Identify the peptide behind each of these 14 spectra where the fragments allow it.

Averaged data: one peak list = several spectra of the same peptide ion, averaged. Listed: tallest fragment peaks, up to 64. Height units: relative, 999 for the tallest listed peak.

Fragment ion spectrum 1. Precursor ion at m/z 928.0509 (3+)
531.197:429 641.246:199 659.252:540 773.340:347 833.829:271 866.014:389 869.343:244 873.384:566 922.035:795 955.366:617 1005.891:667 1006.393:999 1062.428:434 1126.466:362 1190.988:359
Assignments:
* 833.829 = y15++
* 869.343 = y16++ +A
* 955.366 = y18++ +GD
* 1005.891 = y19++ +T
* 1062.428 = y20++ +L
* 1126.466 = y21++ +Q
* 1190.988 = y22++ +E
* 866.014 = y25+++ +SGA
* 531.197 = b6
* 659.252 = b7 +Q
* 873.384 = b9 +LT
* 641.246 = b7-H2O
* 922.035 = p-H2O+++
* 1006.393 = y19++ iso1
Proposed peptides: {"DASGAEQLTGDAGC[+57.0215]SETHGVEEN[+0.9840]GFDK": 0.90}
Modifications: carbamidomethylation on C14 and deamidation on N23; Chemical formula: C111H168N32O50S; Theoretical neutral mass: 2781.1308 Da; Matched intensity: 95%; Residues the ladder does not order: D1-A2, S3-A5, G10-D11, G13-K27

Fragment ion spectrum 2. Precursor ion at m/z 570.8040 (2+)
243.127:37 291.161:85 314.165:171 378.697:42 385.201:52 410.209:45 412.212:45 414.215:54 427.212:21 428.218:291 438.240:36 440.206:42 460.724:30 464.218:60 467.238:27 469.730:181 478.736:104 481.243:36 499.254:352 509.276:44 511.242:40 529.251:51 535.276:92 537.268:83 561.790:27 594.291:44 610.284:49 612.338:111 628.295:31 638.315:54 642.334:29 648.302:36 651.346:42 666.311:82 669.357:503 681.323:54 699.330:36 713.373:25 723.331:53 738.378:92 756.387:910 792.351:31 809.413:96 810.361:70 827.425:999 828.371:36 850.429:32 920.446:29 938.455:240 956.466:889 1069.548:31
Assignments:
* 291.161 = y3 +GSK
* 428.218 = y4 +H
* 499.254 = y5 +A
* 612.338 = y6 +I
* 669.357 = y7 +G
* 756.387 = y8 +S
* 378.697 = y8++
* 827.425 = y9 +A
* 414.215 = y9++
* 956.466 = y10 +E
* 478.736 = y10++
* 1069.548 = y11 +L
* 535.276 = y11++
* 314.165 = b3 +ALE
* 385.201 = b4 +A
* 529.251 = b6 +SG
* 642.334 = b7 +I
* 713.373 = b8 +A
* 850.429 = b9 +H
* 410.209 = y4-H2O
* 481.243 = y5-H2O
* 651.346 = y7-H2O
* 738.378 = y8-H2O
* 809.413 = y9-H2O
* 938.455 = y10-H2O
* 469.730 = y10-H2O++
* 511.242 = b6-H2O
* 561.790 = p-H2O++
* 243.127 = internal LE
Proposed peptides: {"ALEASGIAHGSK": 0.99}
Modifications: none; Chemical formula: C48H81N15O17; Theoretical neutral mass: 1139.5935 Da; Matched intensity: 85%; Residues the ladder does not order: G10-K12

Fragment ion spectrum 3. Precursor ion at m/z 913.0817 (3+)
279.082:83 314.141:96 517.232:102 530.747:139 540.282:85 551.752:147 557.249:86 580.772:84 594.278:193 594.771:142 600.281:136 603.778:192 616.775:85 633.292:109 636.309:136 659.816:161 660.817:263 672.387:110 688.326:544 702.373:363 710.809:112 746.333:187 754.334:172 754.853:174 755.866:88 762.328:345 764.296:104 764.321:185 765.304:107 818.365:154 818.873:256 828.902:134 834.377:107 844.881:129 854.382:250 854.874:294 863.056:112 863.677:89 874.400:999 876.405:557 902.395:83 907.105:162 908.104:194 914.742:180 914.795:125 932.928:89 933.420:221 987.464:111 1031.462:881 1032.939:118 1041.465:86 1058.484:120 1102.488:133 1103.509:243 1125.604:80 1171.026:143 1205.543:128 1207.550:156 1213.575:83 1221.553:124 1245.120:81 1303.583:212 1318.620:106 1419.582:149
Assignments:
* 764.321 = y6
* 1031.462 = y9 +PGI
* 1102.488 = y10 +A
* 551.752 = y10++
* 1419.582 = y13 +GME
* 746.333 = b6
* 874.400 = b7 +Q
* 1058.484 = b9 +PS
* 1205.543 = b10 +M[+15.9949]
* 1318.620 = b11 +I
* 1171.026 = b21++
* 1221.553 = b22++ +T
* 1213.575 = y11-H2O
* 987.464 = y18-H2O++
* 1041.465 = b9-NH3
* 907.105 = p-H2O+++
Proposed peptides: {"C[+57.0215]PEVLFQPSM[+15.9949]IGMEAPGIHETTYN": 0.90}
Modifications: carbamidomethylation on C1 and oxidation on M10; Chemical formula: C119H181N29O39S3; Theoretical neutral mass: 2736.2234 Da; Matched intensity: 32%; Residues the ladder does not order: C1-F6, P8-S9, G12-E14, P16-I18, H19-T21, Y23-N24

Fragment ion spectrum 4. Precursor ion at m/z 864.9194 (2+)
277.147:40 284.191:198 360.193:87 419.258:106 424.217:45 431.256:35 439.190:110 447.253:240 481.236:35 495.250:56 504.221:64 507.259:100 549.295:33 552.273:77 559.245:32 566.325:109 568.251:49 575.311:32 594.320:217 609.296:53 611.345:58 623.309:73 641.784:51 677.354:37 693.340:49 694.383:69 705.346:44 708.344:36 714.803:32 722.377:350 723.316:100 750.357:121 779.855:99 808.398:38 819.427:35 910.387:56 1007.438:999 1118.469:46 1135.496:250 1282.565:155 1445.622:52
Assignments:
* 360.193 = y4
* 507.259 = y5 +F
* 693.340 = y6 +W
* 750.357 = y7 +G
* 910.387 = y8 +C[+57.0215]
* 1007.438 = y9 +P
* 504.221 = y9++
* 1135.496 = y10 +Q
* 568.251 = y10++
* 1282.565 = y11 +F
* 641.784 = y11++
* 1445.622 = y12 +Y
* 723.316 = y12++
* 779.855 = y13++ +L
* 284.191 = b3 +AVL
* 447.253 = b4 +Y
* 594.320 = b5 +F
* 722.377 = b6 +Q
* 819.427 = b7 +P
* 1118.469 = y10-NH3
* 714.803 = y12-NH3++
* 705.346 = b6-NH3
* 419.258 = a4
* 566.325 = a5
* 694.383 = a6
* 277.147 = internal LY
* 424.217 = internal LYF
* 439.190 = internal YFQ
* 552.273 = internal LYFQ
Proposed peptides: {"AVLYFQPC[+57.0215]GWFGAGR": 0.99}
Modifications: carbamidomethylation on C8; Chemical formula: C82H113N21O19S; Theoretical neutral mass: 1727.8242 Da; Matched intensity: 88%; Residues the ladder does not order: A1-V2, G12-R15

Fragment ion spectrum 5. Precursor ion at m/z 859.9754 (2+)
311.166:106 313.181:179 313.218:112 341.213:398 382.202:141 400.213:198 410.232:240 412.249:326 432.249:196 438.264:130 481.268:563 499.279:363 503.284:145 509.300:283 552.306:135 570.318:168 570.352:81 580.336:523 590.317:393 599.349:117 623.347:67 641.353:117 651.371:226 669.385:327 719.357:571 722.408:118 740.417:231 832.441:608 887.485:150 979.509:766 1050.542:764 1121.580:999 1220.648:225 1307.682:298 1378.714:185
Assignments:
* 432.249 = y4
* 503.284 = y5 +A
* 590.317 = y6 +S
* 719.357 = y7 +E
* 832.441 = y8 +L
* 979.509 = y9 +F
* 1050.542 = y10 +A
* 1121.580 = y11 +A
* 1220.648 = y12 +V
* 1307.682 = y13 +S
* 1378.714 = y14 +A
* 341.213 = b4
* 412.249 = b5 +A
* 499.279 = b6 +S
* 669.385 = b8 +VA
* 740.417 = b9 +A
* 887.485 = b10 +F
* 481.268 = b6-H2O
* 580.336 = b7-H2O
* 651.371 = b8-H2O
* 722.408 = b9-H2O
* 313.218 = a4
Proposed peptides: {"AAVVASVAAFLESAGLSR": 0.99}
Modifications: none; Chemical formula: C76H127N21O24; Theoretical neutral mass: 1717.9363 Da; Matched intensity: 81%; Residues the ladder does not order: A1-V4, G15-R18

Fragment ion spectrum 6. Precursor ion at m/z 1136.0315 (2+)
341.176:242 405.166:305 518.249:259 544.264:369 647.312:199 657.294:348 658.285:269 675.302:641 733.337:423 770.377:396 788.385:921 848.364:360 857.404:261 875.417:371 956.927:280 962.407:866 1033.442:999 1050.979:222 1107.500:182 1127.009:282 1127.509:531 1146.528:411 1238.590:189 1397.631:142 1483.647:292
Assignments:
* 405.166 = y3 +DDR
* 518.249 = y4 +L
* 733.337 = y6 +SQ
* 848.364 = y7 +D
* 962.407 = y8 +N
* 1033.442 = y9 +A
* 1146.528 = y10 +L
* 1483.647 = y13 +SSY
* 956.927 = y17++
* 544.264 = b6
* 675.302 = b7 +M
* 788.385 = b8 +I
* 875.417 = b9 +S
* 1238.590 = b12 +SYL
* 341.176 = b4-H2O
* 657.294 = b7-H2O
* 770.377 = b8-H2O
* 857.404 = b9-H2O
* 1107.500 = b11-H2O
* 647.312 = a7
* 1127.009 = p-H2O++
* 1127.509 = p-NH3++
Proposed peptides: {"ATSVGQMISSYLANDSQLDDR": 0.99}
Modifications: none; Chemical formula: C93H151N27O37S; Theoretical neutral mass: 2270.0485 Da; Matched intensity: 94%; Residues the ladder does not order: A1-V4, G5-Q6, S10-Y11, S16-Q17, D19-R21

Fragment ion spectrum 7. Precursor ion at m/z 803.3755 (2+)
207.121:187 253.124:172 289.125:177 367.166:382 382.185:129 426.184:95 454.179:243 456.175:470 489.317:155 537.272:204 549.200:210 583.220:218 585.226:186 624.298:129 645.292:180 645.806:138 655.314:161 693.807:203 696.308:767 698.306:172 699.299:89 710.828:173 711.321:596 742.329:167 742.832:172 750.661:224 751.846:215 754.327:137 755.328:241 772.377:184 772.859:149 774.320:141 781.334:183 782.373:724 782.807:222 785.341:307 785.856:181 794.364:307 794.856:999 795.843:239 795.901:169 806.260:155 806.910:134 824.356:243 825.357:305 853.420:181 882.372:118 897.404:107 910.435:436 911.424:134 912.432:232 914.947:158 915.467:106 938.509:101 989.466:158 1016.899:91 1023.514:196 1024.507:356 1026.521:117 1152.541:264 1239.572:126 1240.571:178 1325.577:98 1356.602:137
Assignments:
* 253.124 = y2 +PH
* 367.166 = y3 +N
* 537.272 = y5 +GI
* 624.298 = y6 +S
* 782.373 = y8 +GT
* 853.420 = y9 +A
* 910.435 = y10 +G
* 1023.514 = y11 +L
* 1152.541 = y12 +E
* 645.292 = y13++ +H
* 710.828 = y14++ +M
* 454.179 = b4
* 583.220 = b5 +E
* 696.308 = b6 +L
* 824.356 = b8 +GA
* 1239.572 = b13
* 289.125 = a3
* 426.184 = a4
* 794.364 = p-H2O++
* 794.856 = p-NH3++
* 911.424 = y10 iso1
* 1240.571 = b13 iso1
Proposed peptides: {"ANMHELGAGTSGINPH": 0.99}
Modifications: none; Chemical formula: C66H104N22O23S; Theoretical neutral mass: 1604.7365 Da; Matched intensity: 45%; Residues the ladder does not order: A1-N2, G9-T10, G12-I13, P15-H16

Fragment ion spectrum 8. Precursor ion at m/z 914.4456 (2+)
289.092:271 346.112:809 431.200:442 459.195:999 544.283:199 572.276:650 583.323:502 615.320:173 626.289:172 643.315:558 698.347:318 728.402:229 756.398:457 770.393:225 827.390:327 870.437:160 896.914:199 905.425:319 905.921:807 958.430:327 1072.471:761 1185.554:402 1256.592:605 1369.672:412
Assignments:
* 583.323 = y5
* 698.347 = y6 +D
* 827.390 = y7 +E
* 958.430 = y8 +M
* 1072.471 = y9 +N
* 1185.554 = y10 +L
* 1256.592 = y11 +A
* 1369.672 = y12 +I
* 770.393 = y14++ +GI
* 289.092 = b2 +C[+57.0215]Q
* 346.112 = b3 +G
* 459.195 = b4 +I
* 572.276 = b5 +I
* 643.315 = b6 +A
* 756.398 = b7 +L
* 870.437 = b8 +N
* 626.289 = b6-NH3
* 431.200 = a4
* 544.283 = a5
* 615.320 = a6
* 728.402 = a7
* 905.425 = p-H2O++
* 905.921 = p-NH3++
Proposed peptides: {"C[+57.0215]QGIIALNMEDGTLHR": 0.99}
Modifications: carbamidomethylation on C1; Chemical formula: C75H126N24O25S2; Theoretical neutral mass: 1826.8767 Da; Matched intensity: 98%; Residues the ladder does not order: C1-Q2, G12-R16

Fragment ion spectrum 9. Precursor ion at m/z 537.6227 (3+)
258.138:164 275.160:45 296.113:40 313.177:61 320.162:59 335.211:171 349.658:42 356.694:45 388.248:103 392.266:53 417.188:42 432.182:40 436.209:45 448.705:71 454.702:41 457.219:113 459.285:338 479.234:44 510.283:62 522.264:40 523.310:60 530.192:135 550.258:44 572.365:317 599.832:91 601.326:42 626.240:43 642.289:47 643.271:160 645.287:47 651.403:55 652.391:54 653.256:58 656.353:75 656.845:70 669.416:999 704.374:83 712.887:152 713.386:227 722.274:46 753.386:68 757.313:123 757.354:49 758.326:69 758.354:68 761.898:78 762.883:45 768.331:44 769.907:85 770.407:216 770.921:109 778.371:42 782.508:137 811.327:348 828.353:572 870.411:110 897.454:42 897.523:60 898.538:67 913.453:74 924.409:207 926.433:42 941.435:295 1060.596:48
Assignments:
* 275.160 = y2 +QK
* 388.248 = y3 +L
* 459.285 = y4 +A
* 572.365 = y5 +L
* 669.416 = y6 +P
* 335.211 = y6++
* 782.508 = y7 +L
* 897.523 = y8 +D
* 1060.596 = y9 +Y
* 656.353 = y11++ +NH
* 712.887 = y12++ +L
* 770.407 = y13++ +N[+0.9840]
* 258.138 = y2-NH3
* 652.391 = y6-NH3
* 704.374 = y12-NH3++
* 761.898 = y13-NH3++
* 811.327 = b7-H2O
* 924.409 = b8-H2O
* 313.177 = internal ALQ
* 523.310 = internal PLALQ
* 530.192 = internal NHYD
* 656.845 = y11++ iso1
* 713.386 = y12++ iso1
* 770.921 = y13++ iso1
* 898.538 = y8 iso1
Proposed peptides: {"AN[+0.9840]LNHYDLPLALQK": 0.75, "ANLN[+0.9840]HYDLPLALQK": 0.25}
These differ only in where the modification sits.

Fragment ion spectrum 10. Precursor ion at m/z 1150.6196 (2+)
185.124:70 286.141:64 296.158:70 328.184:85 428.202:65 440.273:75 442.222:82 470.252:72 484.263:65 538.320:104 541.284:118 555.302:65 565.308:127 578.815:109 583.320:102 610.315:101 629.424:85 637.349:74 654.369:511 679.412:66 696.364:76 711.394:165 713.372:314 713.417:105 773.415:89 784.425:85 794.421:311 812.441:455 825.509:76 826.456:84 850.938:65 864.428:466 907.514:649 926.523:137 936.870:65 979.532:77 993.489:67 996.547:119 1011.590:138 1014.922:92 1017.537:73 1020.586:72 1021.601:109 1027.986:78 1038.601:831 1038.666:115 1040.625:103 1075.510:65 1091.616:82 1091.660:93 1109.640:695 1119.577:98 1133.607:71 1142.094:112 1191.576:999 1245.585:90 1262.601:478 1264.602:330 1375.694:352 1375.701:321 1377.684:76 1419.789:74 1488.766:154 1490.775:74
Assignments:
* 565.308 = y4
* 864.428 = y7 +PMA
* 993.489 = y8 +E
* 1191.576 = y10 +PT
* 1262.601 = y11 +A
* 1375.701 = y12 +L
* 1488.766 = y13 +L
* 185.124 = b2 +AI
* 654.369 = b7
* 711.394 = b8 +G
* 812.441 = b9 +T
* 1038.601 = b11 +LL
* 1109.640 = b12 +A
* 1245.585 = y11-NH3
* 850.938 = y16-NH3++
* 794.421 = b9-H2O
* 907.514 = b10-H2O
* 1020.586 = b11-H2O
* 1091.616 = b12-H2O
* 1142.094 = p-NH3++
* 328.184 = internal LVD
Proposed peptides: {"AILVDAAGTLLAPTEPMAQVYR": 0.90}
Modifications: none; Chemical formula: C103H170N26O31S; Theoretical neutral mass: 2299.2246 Da; Matched intensity: 60%; Residues the ladder does not order: A1-I2, L3-A7, P13-T14, P16-A18, Q19-R22

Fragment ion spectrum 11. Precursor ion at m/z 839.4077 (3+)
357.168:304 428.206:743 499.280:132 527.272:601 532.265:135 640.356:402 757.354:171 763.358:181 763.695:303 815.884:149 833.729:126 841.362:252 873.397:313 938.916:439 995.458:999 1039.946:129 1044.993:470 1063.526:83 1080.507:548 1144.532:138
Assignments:
* 1063.526 = y9
* 532.265 = y9++
* 815.884 = y14++
* 873.397 = y15++ +D
* 938.916 = y16++ +M
* 995.458 = y17++ +L
* 1044.993 = y18++ +V
* 1080.507 = y19++ +A
* 1144.532 = y20++ +Q
* 763.358 = y20+++
* 357.168 = b3 +DLQ
* 428.206 = b4 +A
* 527.272 = b5 +V
* 640.356 = b6 +L
* 499.280 = a5
* 833.729 = p-NH3+++
* 763.695 = y20+++ iso1
Proposed peptides: {"DLQAVLMDQNHTSPTDDLSIFR": 0.90}
Modifications: none; Chemical formula: C107H170N30O38S; Theoretical neutral mass: 2515.2013 Da; Matched intensity: 92%; Residues the ladder does not order: D1-L2, Q9-S13, P14-R22

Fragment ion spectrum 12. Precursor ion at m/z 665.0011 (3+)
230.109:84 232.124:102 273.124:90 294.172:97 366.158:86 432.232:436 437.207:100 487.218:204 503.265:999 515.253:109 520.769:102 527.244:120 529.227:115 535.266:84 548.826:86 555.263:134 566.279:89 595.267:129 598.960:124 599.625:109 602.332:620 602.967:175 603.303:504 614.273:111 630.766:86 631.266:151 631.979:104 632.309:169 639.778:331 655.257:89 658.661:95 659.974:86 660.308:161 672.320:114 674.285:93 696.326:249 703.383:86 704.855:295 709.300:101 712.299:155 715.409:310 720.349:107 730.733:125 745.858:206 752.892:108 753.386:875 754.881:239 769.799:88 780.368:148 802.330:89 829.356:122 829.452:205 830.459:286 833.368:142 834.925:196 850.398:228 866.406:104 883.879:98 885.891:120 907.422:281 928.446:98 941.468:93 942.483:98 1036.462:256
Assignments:
* 432.232 = y3 +WAR
* 503.265 = y4 +A
* 602.332 = y5 +V
* 715.409 = y6 +L
* 829.452 = y7 +N
* 437.207 = b4
* 850.398 = b8
* 907.422 = b9 +G
* 1036.462 = b10 +E
* 639.778 = b12++ +QN
* 696.326 = b13++ +L
* 745.858 = b14++ +V
* 535.266 = y9-NH3++
* 833.368 = b8-NH3
* 630.766 = b12-H2O++
* 631.266 = b12-NH3++
Proposed peptides: {"AIDHTQPSGEQNLVAWAR": 0.99}
Modifications: none; Chemical formula: C86H133N27O28; Theoretical neutral mass: 1991.9813 Da; Matched intensity: 40%; Residues the ladder does not order: A1-H4, T5-S8, W16-R18

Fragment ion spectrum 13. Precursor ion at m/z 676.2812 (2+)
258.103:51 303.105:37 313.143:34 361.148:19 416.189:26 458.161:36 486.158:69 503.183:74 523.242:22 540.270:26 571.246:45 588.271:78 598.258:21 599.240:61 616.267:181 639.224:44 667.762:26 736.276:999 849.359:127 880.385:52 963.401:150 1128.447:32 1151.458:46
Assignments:
* 639.224 = y5
* 736.276 = y6 +P
* 849.359 = y7 +I
* 963.401 = y8 +N
* 1151.458 = y10 +GM
* 258.103 = b3 +AEG
* 503.183 = b5 +MN
* 616.267 = b6 +I
* 486.158 = b5-NH3
* 598.258 = b6-H2O
* 599.240 = b6-NH3
* 588.271 = a6
* 667.762 = p-NH3++
* 303.105 = internal GMN
* 416.189 = internal GMNI
Proposed peptides: {"AEGMNIPC[+57.0215]C[+57.0215]GSR": 0.99}
Modifications: carbamidomethylation on C8 and carbamidomethylation on C9; Chemical formula: C51H86N18O19S3; Theoretical neutral mass: 1350.5479 Da; Matched intensity: 88%; Residues the ladder does not order: A1-E2, C8-R12

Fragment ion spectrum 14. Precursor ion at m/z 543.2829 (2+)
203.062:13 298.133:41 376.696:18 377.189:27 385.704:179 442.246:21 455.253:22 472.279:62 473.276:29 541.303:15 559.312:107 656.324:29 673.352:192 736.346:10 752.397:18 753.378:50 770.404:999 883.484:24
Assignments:
* 472.279 = y4
* 559.312 = y5 +S
* 673.352 = y6 +N
* 770.404 = y7 +P
* 385.704 = y7++
* 883.484 = y8 +I
* 442.246 = y8++
* 203.062 = b2 +DS
* 455.253 = y4-NH3
* 541.303 = y5-H2O
* 656.324 = y6-NH3
* 752.397 = y7-H2O
* 753.378 = y7-NH3
* 376.696 = y7-H2O++
* 377.189 = y7-NH3++
* 298.133 = b3-H2O
* 473.276 = y4 iso1
Proposed peptides: {"DSIPNSPSLR": 0.99}
Modifications: none; Chemical formula: C45H76N14O17; Theoretical neutral mass: 1084.5513 Da; Matched intensity: 99%; Residues the ladder does not order: D1-S2, P7-R10

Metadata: The sample comes from Zea mays. Fragmentation mode: CID.